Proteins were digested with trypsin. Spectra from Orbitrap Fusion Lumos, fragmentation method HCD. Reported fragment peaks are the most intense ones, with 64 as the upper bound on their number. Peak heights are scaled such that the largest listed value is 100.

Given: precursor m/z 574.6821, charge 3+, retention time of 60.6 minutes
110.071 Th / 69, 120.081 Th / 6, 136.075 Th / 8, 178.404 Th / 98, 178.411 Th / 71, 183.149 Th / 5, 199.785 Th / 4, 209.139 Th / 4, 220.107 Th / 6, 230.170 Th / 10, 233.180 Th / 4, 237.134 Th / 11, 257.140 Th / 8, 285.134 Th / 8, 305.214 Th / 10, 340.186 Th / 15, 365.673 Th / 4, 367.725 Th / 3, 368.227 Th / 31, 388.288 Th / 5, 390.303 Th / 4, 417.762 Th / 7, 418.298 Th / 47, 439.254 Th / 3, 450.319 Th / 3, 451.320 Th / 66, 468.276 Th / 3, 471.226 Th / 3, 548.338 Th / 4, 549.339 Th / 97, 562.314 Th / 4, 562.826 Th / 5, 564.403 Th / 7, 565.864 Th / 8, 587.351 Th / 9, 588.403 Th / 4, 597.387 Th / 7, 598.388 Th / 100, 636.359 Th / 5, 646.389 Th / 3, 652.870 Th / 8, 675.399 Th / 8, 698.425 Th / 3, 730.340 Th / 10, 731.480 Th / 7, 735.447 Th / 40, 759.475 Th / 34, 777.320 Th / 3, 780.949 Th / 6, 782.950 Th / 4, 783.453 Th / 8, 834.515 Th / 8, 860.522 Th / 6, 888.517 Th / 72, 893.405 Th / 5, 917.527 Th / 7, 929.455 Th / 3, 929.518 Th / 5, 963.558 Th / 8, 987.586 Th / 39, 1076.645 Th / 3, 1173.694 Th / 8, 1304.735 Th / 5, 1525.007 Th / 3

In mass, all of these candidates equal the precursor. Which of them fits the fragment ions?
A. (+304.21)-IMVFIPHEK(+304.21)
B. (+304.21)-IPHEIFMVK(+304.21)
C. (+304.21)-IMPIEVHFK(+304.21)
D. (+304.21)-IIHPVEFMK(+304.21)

The peptide is (+304.21)-IMPIEVHFK(+304.21) (C).

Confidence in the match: very strong
Identified fragments:
451.320	y1 +K(+304.21)
598.388	y2 +F
735.447	y3 +H
368.227	y3²⁺
834.515	y4 +V
417.762	y4²⁺
963.558	y5 +E
1076.645	y6 +I
1173.694	y7 +P
587.351	y7²⁺
1304.735	y8 +M
652.870	y8²⁺
418.298	b1 +(+304.21)-I
549.339	b2 +M
646.389	b3 +P
759.475	b4 +I
888.517	b5 +E
987.586	b6 +V
562.826	b7²⁺ +H
636.359	b8²⁺ +F
390.303	a1
731.480	a4
860.522	a5
209.139	int(VH-CO)
237.134	int(VH)
257.140	int(HF-CO)
285.134	int(HF)
340.186	int(PIE)
439.254	int(PIEV)
471.226	int(MPIE)
110.071	immonium H
120.081	immonium F
305.214	intact tag